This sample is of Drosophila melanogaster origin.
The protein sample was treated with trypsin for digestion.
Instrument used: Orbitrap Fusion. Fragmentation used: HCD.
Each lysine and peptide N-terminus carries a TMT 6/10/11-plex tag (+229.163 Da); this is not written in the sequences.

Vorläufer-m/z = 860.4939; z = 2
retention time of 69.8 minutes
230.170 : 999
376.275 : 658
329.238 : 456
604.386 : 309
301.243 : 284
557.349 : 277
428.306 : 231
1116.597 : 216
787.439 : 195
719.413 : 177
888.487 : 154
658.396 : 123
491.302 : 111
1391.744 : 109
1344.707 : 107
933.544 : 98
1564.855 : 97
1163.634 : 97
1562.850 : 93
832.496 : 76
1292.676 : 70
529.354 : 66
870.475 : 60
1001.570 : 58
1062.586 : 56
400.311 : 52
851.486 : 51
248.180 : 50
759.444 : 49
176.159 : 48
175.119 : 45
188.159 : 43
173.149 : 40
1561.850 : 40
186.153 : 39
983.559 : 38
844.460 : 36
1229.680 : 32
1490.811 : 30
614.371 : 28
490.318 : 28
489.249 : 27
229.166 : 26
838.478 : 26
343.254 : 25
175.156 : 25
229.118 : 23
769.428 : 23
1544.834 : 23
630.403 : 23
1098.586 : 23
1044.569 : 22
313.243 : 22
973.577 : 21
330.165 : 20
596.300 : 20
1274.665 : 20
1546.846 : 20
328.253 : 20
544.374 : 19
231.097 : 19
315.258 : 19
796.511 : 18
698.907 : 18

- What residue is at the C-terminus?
  K, that is, lysine.

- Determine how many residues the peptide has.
  The peptide is 11 residues long.

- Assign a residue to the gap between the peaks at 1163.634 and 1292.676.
  Peak-to-peak difference 129.042; matches glutamate (E), residue mass 129.043.

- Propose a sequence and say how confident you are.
  1. VVETETIDLDK (almost certain, 99%)

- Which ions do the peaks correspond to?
  internal VE = 229.118; cleaved tag = 230.170; internal ET = 231.097; a1 = 301.243; b1 = 329.238; internal VET = 330.165; y1 = 376.275; a2 = 400.311; b2 = 428.306; y2 = 491.302; a3 = 529.354; b3 = 557.349; y3 = 604.386; a4 = 630.403; b4 = 658.396; y4 = 719.413; a5 = 759.444; b5-18 = 769.428; b5 = 787.439; y5 = 832.496; parent-18^2 = 851.486; b6-18 = 870.475; b6 = 888.487; y6 = 933.544; a7 = 973.577; b7-18 = 983.559; b7 = 1001.570; y7-18 = 1044.569; y7 = 1062.586; b8-18 = 1098.586; b8 = 1116.597; y8 = 1163.634; b9 = 1229.680; y9-18 = 1274.665; y9 = 1292.676; b10 = 1344.707; y10 = 1391.744

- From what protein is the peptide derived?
  Serrate RNA effector molecule homolog (Ars2, Q9V9K7), residues 492 to 502 (other genes whose proteins hold it: 1).